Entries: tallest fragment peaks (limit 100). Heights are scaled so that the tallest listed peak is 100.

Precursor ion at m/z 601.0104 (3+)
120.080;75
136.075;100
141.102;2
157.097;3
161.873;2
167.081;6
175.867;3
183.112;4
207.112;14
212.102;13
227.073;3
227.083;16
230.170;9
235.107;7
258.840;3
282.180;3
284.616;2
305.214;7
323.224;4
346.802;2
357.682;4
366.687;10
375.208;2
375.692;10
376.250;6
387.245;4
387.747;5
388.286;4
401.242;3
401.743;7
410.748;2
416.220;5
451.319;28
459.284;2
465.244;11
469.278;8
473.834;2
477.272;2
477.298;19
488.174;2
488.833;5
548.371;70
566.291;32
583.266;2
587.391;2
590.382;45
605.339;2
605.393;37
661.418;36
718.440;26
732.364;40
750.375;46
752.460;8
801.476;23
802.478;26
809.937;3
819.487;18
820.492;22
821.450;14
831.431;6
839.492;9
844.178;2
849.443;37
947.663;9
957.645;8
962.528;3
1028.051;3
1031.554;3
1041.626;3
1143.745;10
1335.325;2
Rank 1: [TMTpro]-C[Carbamidomethyl]TPSVISFGPK[TMTpro]
Probability: 99%
Modified residues: a TMTpro tag on the N-terminus, carbamidomethylation on C1 and a TMTpro tag on K11
Molecular formula: C69[13C]14H135N15[15N]4O22S
Calculated mass: 1800.0101 Da
Cleavages seen: 9 of 10
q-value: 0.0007
Protein match: Heat shock protein 105 kDa (Hsph1, Q66HA8)
Position in protein: 34-44
Taxon: Rattus norvegicus
Order taken from the database: P3-S4
Fragment matches:
immonium F	120.080
y2	548.371
b4	750.375
b4-H2O	732.364
y3	605.393
b5	849.443
b2	566.291
y1	451.319
a5	821.450
internal-SF-CO	207.112
b1	465.244
y5	839.492
y4	752.460
internal-SF	235.107
tag ion	305.214
b5-H2O	831.431
b7-H2O	1031.554
b6	962.528

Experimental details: Sample organism: Rattus norvegicus. The sample: material: primary neurons. Proteins were proteolysed with trypsin. Measured on Orbitrap Exploris 480. These are deconvoluted peaks, so an ion of higher charge, the precursor included, can appear at its 1+ m/z.